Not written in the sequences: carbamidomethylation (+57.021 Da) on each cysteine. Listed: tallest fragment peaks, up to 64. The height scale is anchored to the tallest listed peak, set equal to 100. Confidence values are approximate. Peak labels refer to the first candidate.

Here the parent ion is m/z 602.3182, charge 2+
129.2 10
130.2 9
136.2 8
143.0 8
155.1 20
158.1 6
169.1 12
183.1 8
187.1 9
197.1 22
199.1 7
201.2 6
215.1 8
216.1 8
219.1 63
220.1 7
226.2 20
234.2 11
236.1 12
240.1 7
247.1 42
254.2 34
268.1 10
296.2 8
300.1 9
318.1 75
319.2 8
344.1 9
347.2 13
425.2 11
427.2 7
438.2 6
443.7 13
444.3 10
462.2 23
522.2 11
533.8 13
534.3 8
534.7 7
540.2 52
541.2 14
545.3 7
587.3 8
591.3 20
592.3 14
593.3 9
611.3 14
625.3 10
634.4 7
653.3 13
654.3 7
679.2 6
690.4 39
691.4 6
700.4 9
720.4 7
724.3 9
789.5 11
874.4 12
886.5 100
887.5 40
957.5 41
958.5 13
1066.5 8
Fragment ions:
* 886.5 = y8
* 318.1 = b3
* 219.1 = a2
* 247.1 = b2
* 957.5 = y9
* 887.5 = y8+i
* 690.4 = y6
* 462.2 = y4
* 591.3 = y5
* 958.5 = y9+i
* 347.2 = y3
* 443.7 = y8^2
* 234.2 = y2
* 789.5 = y7
* 129.2 = y1-H2O
* 724.3 = b7-H2O
* 300.1 = b3-H2O
* 216.1 = y2-H2O
* 296.2 = y5^2
* 691.4 = y6+i
Best hit: M[Oxidation]VAPVVEDISK (0.99)
Calculated mass: 1202.6217 Da
Mass error: +0.1 ppm
Protein: Thioredoxin (Tery_3312, Q10ZA8)
Protein positions: 37-47
Protein's organism: Trichodesmium erythraeum
Measured neutral mass: 1202.622 Da
Residues whose order the peaks leave open: M1-V2, S10-K11

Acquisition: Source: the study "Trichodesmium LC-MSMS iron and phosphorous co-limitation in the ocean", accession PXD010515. Biological source: Trichodesmium erythraeum IMS101. The sample: strain: IMS101. Digestion of the proteins employed trypsin. The instrument in this experiment was Orbitrap Fusion. Fragment tolerance: 0.5 m/z.